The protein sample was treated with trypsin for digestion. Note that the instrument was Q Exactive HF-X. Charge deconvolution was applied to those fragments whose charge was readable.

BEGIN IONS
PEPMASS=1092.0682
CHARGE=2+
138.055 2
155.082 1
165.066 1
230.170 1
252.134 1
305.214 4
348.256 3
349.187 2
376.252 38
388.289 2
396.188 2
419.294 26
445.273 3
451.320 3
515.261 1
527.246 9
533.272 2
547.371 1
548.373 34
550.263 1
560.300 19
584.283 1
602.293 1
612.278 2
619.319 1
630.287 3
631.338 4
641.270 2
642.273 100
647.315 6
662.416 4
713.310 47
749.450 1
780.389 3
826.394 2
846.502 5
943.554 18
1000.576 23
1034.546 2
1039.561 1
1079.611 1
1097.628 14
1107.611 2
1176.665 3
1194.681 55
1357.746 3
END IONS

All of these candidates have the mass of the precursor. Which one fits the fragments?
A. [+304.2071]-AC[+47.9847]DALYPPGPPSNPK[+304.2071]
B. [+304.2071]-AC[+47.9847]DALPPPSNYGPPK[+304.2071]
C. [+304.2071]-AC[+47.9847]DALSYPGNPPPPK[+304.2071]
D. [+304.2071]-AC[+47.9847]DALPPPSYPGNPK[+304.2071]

Option A: [+304.2071]-AC[+47.9847]DALYPPGPPSNPK[+304.2071].

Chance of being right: 90%
Fragment annotation: internal PG 155.082 | internal PPG 252.134 | tag ion 305.214 | a1+ 348.256 | internal PPGP 349.187 | b1+ 376.252 | internal PPSN 396.188 | y1+ 451.320 | b2+ 527.246 | internal PPGPPS 533.272 | y2+ 548.373 | internal PGPPSN 550.263 | b3+ 642.273 | y3+ 662.416 | b4+ 713.310 | y4+ 749.450 | b5+ 826.394 | y5+ 846.502 | y6+ 943.554 | y7+ 1000.576 | y8-H2O+ 1079.611 | y8+ 1097.628 | y9-H2O+ 1176.665 | y9+ 1194.681 | y10+ 1357.746